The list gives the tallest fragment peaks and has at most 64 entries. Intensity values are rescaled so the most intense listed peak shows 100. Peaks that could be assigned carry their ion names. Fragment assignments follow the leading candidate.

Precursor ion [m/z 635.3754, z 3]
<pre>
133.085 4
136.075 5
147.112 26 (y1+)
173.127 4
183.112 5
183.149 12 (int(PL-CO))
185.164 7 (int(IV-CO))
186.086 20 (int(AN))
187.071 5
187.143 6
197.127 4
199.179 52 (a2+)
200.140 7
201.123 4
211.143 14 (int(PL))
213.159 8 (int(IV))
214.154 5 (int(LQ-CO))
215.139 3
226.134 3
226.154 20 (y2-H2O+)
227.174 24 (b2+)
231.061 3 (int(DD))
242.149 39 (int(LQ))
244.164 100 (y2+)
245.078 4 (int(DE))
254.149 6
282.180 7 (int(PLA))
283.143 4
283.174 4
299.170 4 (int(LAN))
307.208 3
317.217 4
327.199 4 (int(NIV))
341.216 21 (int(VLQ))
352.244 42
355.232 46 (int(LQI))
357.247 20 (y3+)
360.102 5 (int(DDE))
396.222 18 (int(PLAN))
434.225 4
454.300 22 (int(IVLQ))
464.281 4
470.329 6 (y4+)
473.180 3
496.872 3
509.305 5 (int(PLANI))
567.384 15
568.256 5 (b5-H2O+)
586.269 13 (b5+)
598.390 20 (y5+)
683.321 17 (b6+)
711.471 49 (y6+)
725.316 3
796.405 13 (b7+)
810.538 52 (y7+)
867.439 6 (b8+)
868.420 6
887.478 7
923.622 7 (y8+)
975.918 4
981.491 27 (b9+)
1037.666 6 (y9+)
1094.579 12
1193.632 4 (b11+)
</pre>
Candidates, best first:
* LLDDEPLANIVLQIIPK (0.99)
Chemical formula: C88H150N20O26; Bonds covered: 13 of 16; Protein: MICOS complex subunit MIC60 (TRIADDRAFT_28229, B3S3B5); Precursor neutral mass: 1903.104 Da; Order not fixed by the main ion series: D3-E5

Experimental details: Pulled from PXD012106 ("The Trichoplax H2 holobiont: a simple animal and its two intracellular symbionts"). The sample under study is from Trichoplax sp. H2. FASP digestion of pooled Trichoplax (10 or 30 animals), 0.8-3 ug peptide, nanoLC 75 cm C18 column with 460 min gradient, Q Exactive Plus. Digestion enzyme: trypsin. Ions fragmented via HCD.